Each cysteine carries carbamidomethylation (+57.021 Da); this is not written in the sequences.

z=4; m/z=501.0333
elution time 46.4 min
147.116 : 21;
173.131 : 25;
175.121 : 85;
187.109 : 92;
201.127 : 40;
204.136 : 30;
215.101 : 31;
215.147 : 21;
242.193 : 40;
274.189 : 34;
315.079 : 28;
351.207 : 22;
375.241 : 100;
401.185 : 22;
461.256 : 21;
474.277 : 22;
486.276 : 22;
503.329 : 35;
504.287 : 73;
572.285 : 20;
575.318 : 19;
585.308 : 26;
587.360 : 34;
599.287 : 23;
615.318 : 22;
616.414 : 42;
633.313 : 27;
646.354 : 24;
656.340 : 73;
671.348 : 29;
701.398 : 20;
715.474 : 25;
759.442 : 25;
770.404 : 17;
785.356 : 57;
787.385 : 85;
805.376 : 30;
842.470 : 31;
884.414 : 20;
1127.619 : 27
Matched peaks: 175.12 -> y_1; 274.19 -> y_2; 375.24 -> y_3; 504.29 -> y_4; 633.31 -> y_5; 805.38 -> y_7; 242.19 -> b_2; 486.28 -> y_4-H2O; 615.32 -> y_5-H2O
Candidate: LKPIKPMQFLGDEETVR (confidence 90%)
Bond coverage: 7 of 16; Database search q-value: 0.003; Neutral mass: 2000.104 Da

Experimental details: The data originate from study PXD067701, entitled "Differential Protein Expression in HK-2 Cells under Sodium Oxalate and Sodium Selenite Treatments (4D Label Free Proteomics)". Species sampled: Homo sapiens. The digest was prepared with trypsin. Mass spectrometer Q Exactive, fragmentation HCD.